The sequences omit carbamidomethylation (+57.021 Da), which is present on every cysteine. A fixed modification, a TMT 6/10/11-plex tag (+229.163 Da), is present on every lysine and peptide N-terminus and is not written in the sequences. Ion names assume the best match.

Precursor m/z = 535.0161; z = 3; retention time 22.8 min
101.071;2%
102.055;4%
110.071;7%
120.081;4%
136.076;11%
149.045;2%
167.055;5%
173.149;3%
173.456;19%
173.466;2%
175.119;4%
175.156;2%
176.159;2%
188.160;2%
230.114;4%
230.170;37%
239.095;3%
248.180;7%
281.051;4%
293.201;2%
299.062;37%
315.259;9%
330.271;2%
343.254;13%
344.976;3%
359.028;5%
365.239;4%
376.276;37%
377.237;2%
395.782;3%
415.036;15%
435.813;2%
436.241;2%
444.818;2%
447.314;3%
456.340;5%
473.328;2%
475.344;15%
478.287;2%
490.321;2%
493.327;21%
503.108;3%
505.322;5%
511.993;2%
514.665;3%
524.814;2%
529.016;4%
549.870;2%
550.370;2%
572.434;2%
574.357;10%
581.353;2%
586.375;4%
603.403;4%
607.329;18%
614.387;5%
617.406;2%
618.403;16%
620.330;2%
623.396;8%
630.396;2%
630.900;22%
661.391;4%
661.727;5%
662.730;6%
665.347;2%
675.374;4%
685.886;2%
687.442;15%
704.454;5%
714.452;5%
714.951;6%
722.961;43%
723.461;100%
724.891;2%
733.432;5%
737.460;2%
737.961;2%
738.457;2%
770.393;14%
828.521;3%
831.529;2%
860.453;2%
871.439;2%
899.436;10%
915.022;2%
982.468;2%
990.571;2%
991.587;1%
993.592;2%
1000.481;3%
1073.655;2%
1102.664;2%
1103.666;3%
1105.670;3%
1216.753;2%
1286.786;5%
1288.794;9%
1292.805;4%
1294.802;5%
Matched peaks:
102.055 immonium E
230.170 tag ion
315.259 a(1)
343.254 b(1)
376.276 y(1)
435.813 b(4)^2+
456.340 b(2)
493.327 b(5)^2+
505.322 y(2)
529.016 precursor-18^3+
549.870 b(6)^2+
550.370 b(6)^2+ isotope
574.357 y(6)^2+
586.375 int(KDL)
614.387 b(7)^2+
618.403 y(3)
630.900 y(7)^2+
733.432 y(4)
1073.655 y(5)-17
First choice: ILGKDLEK
Conf.: firm
Elemental formula: C65[13C]12H134N13[15N]3O19
Explained intensity: 28%
Backbone bonds with an ion: 6 of 7
Protein match: Eukaryotic translation initiation factor 5B (EIF5B, O60841)
Protein positions: 933-940
Species: Homo sapiens

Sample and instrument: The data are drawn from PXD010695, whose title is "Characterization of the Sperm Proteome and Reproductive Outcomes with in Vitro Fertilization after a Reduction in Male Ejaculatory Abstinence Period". The analysed material came from Homo sapiens. Conditions of this sample: material: sperm from semen; clinical group: normal. Enzyme: trypsin. Mass spectrometer Orbitrap Fusion, fragmentation HCD.